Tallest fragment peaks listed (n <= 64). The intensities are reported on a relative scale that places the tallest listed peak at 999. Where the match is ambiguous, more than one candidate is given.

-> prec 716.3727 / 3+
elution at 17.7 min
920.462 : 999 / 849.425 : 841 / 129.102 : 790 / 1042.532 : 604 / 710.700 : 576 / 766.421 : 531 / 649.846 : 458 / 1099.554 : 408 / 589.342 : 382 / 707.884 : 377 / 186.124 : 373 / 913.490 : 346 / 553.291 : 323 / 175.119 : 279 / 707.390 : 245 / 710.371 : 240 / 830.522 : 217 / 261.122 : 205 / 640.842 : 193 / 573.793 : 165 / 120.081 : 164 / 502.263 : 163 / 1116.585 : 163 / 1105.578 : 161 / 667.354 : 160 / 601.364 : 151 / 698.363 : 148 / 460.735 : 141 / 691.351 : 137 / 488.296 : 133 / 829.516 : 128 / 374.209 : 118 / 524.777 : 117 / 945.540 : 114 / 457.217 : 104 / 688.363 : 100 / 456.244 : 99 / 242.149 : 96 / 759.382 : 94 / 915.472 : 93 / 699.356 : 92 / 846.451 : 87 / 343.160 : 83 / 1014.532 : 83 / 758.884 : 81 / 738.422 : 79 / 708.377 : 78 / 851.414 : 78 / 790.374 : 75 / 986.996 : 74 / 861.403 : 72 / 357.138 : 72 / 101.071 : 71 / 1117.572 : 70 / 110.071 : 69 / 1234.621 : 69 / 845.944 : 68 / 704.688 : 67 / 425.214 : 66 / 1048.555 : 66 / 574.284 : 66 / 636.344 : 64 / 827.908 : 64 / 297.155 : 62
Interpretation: NGERPLVFEGKAMETANKR (confidence 99%)
PTMs: none
Elemental formula: C91H151N29O29S
Calculated monoisotopic mass: 2146.0953 Da
Source protein: 2-alkenal reductase (Amuc_0669, B2UPX1)
Residues: 476-494
Taxon: Akkermansia muciniphila
Stretches of unproven order: N1-R4, P5-L6, M13-E14, A16-K18
Peak annotations:
920.462 : 999 [y8] / 849.425 : 841 [y7] / 129.102 : 790 [unassigned] / 1042.532 : 604 [b9] / 710.700 : 576 [precursor-NH3+++] / 766.421 : 531 [b7] / 649.846 : 458 [b12++] / 1099.554 : 408 [b10] / 589.342 : 382 [y5] / 707.884 : 377 [unassigned] / 186.124 : 373 [internal-GK] / 913.490 : 346 [b8] / 553.291 : 323 [y10++] / 175.119 : 279 [y1] / 707.390 : 245 [unassigned] / 710.371 : 240 [precursor-H2O+++] / 830.522 : 217 [unassigned] / 261.122 : 205 [unassigned] / 640.842 : 193 [b12-H2O++] / 573.793 : 165 [unassigned] / 120.081 : 164 [imm(F)] / 502.263 : 163 [unassigned] / 1116.585 : 163 [unassigned] / 1105.578 : 161 [y10] / 667.354 : 160 [b6] / 601.364 : 151 [unassigned] / 698.363 : 148 [unassigned] / 460.735 : 141 [y8++] / 691.351 : 137 [y12++] / 488.296 : 133 [y4] / 829.516 : 128 [unassigned] / 374.209 : 118 [unassigned] / 524.777 : 117 [y9++] / 945.540 : 114 [unassigned] / 457.217 : 104 [b4] / 688.363 : 100 [unassigned] / 456.244 : 99 [unassigned] / 242.149 : 96 [unassigned] / 759.382 : 94 [unassigned] / 915.472 : 93 [unassigned] / 699.356 : 92 [unassigned] / 846.451 : 87 [y15++ iso1] / 343.160 : 83 [unassigned] / 1014.532 : 83 [a9] / 758.884 : 81 [unassigned] / 738.422 : 79 [a7] / 708.377 : 78 [unassigned] / 851.414 : 78 [unassigned] / 790.374 : 75 [unassigned] / 986.996 : 74 [b18++] / 861.403 : 72 [unassigned] / 357.138 : 72 [unassigned] / 101.071 : 71 [unassigned] / 1117.572 : 70 [unassigned] / 110.071 : 69 [unassigned] / 1234.621 : 69 [y11] / 845.944 : 68 [y15++] / 704.688 : 67 [unassigned] / 425.214 : 66 [y7++] / 1048.555 : 66 [y9] / 574.284 : 66 [unassigned] / 636.344 : 64 [unassigned] / 827.908 : 64 [unassigned] / 297.155 : 62 [unassigned]

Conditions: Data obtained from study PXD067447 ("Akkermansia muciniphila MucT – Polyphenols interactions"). The sample is from Akkermansia muciniphila ATCC BAA-835. Sample details: strain: MucT (ATCC BAA-835); material: cells; medium: basal medium; treatment: vehicle control; time: 12 h. Proteins were digested with trypsin. Instrument: Orbitrap Exploris 480; fragmentation: HCD.